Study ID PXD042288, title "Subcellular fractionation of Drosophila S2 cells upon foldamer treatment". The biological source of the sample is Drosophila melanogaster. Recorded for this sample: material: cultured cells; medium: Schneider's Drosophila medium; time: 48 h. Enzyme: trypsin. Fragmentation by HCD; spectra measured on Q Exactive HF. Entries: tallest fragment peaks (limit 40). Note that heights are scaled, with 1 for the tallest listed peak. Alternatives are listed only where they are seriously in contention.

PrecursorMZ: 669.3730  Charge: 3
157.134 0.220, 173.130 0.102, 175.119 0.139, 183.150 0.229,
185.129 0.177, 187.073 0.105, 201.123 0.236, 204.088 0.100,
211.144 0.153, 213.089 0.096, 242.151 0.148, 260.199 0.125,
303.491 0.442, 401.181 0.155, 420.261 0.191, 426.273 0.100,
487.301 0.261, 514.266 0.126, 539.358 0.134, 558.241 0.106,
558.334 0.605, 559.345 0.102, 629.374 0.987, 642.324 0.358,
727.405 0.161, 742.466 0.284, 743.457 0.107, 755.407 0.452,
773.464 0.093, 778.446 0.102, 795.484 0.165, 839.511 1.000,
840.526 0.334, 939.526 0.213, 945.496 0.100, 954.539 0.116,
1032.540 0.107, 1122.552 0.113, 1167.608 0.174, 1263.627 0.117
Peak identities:
- a2, 157.134
- y1, 175.119
- internal-PL-CO, 183.150
- b2, 185.129
- internal-AD, 187.073
- internal-PL, 211.144
- internal-DP, 213.089
- internal-LQ, 242.151
- y8(2+), 420.261
- b4, 426.273
- y4, 487.301
- b5, 539.358
- y5, 558.334
- y6, 629.374
- y7, 742.466
- b8-NH3, 778.446
- b8, 795.484
- y8, 839.511
- y9, 954.539
- b12, 1167.608
Proposed peptide: ALLQLANAADADPLAAALQR
Confidence: secure, 99%
Chemical formula: C87H148N26O28 | Monoisotopic mass: 2005.0956 Da | Precursor error: +0.8 ppm | Cleavages seen: 11 of 19 | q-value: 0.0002 | Observed mass: 2005.097 Da